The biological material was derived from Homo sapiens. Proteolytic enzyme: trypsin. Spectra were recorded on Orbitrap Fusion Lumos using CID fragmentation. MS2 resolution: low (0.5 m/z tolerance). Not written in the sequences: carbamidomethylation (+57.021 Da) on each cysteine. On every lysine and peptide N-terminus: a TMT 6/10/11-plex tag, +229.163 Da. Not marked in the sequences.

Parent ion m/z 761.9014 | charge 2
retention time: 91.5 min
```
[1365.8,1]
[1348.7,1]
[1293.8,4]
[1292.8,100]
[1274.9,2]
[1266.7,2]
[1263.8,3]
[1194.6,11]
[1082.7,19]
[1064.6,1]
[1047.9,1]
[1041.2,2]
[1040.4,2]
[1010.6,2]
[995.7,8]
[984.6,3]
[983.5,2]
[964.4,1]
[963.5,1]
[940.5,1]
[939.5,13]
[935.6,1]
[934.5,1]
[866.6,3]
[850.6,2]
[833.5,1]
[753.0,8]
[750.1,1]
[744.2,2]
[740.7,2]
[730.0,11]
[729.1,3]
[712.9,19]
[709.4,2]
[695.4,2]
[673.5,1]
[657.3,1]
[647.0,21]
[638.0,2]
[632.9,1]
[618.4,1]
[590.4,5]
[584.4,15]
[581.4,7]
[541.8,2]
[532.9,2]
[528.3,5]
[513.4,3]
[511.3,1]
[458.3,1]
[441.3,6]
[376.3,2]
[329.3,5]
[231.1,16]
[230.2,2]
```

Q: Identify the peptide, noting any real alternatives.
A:
- VPSAPGQESPIPD (99%)

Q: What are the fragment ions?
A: 231.1 is y2; 441.3 is y4; 528.3 is y5; 939.5 is y9; 1010.6 is y10; 1194.6 is y12; 329.3 is b1; 513.4 is b3; 584.4 is b4; 866.6 is b7; 995.7 is b8; 1082.7 is b9; 1292.8 is b11; 753.0 is parent-H2O++; 940.5 is y9 13C; 1293.8 is b11 13C